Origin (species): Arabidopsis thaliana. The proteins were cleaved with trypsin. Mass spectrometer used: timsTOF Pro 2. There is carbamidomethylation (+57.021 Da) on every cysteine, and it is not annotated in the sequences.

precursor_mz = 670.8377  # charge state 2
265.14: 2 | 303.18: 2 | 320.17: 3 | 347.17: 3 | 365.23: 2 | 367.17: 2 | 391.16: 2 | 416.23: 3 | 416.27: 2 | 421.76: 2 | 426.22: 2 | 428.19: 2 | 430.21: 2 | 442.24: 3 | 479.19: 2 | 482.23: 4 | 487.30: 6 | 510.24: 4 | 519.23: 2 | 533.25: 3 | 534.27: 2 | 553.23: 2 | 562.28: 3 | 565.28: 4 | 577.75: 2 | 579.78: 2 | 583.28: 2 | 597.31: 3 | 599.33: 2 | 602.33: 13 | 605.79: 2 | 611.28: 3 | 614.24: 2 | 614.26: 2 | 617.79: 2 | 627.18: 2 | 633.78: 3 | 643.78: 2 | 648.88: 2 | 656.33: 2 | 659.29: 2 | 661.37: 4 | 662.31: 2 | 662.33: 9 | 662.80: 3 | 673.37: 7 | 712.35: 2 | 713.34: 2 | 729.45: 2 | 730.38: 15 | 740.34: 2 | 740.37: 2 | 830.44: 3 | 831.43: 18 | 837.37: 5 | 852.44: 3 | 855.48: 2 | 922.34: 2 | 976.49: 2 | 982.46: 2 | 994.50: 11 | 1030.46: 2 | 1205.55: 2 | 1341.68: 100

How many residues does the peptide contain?
Peptide length = 13 residues.

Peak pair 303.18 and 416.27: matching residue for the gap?
The match is leucine or isoleucine (L/I): gap 113.09, residue mass 113.08.

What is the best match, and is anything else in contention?
1. FAQYTGAN(deam)AIAGR - 99%

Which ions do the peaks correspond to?
- y9, 831.43
- y8, 730.38
- y6, 602.33
- y10, 994.50
- parent-NH3²⁺, 662.33
- y7, 673.37
- y5, 487.30
- b4, 510.24
- b3, 347.17
- b5, 611.28
- y12²⁺, 597.31
- y3, 303.18
- y7-NH3, 656.33
- y10-H2O, 976.49
- y4, 416.27

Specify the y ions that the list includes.
y3, y4, y5, y6, y7, y8, y9, y10 and y12.

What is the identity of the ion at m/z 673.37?
The m/z 673.37 peak is y7, meaning the last 7 residues (ANAIAGR), charge 1+.

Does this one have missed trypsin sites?
No, none.